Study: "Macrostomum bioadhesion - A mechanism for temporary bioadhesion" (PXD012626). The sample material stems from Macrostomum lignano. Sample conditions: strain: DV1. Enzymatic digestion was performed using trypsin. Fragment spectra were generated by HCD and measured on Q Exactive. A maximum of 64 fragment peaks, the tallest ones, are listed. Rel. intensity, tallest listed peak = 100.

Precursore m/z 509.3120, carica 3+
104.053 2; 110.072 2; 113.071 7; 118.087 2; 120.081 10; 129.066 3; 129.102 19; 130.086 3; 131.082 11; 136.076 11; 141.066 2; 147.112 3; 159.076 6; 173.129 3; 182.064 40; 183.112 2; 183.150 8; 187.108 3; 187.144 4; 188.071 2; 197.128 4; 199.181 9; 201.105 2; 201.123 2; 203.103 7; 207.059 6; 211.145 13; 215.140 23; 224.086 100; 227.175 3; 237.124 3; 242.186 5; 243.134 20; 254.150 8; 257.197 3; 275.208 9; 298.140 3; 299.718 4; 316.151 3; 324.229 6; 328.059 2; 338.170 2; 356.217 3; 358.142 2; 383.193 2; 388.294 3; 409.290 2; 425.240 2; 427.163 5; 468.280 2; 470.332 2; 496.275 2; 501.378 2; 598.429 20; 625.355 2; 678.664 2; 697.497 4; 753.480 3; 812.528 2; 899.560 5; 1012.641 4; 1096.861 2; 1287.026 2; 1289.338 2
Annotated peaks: y1 +K at 147.112, y2 +K at 275.208, y3 +I at 388.294, y4 +L at 501.378, y5 +P at 598.429, y5++ at 299.718, y6 +V at 697.497, y7 +D at 812.528, y8 +S at 899.560, y9 +L at 1012.641, b2 +GT at 159.076, y1-H2O at 129.102, y1-NH3 at 130.086, y2-H2O at 257.197, b2-H2O at 141.066, b3-H2O at 254.150, b4-H2O at 383.193, b5-H2O at 496.275, a2 at 131.082, int LSD-H2O at 298.140, int LSD at 316.151, int PLI at 324.229, int IEI at 356.217, int DVPL at 425.240
Interpretation: GTIEILSDVPLIKK
P(correct): 99%
Modifications: none | Monoisotopic mass: 1524.9127 Da | Mass error: +1.0 ppm | Explained intensity: 29% | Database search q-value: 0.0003 | Order not fixed by the main ion series: G1-T2, I3-I5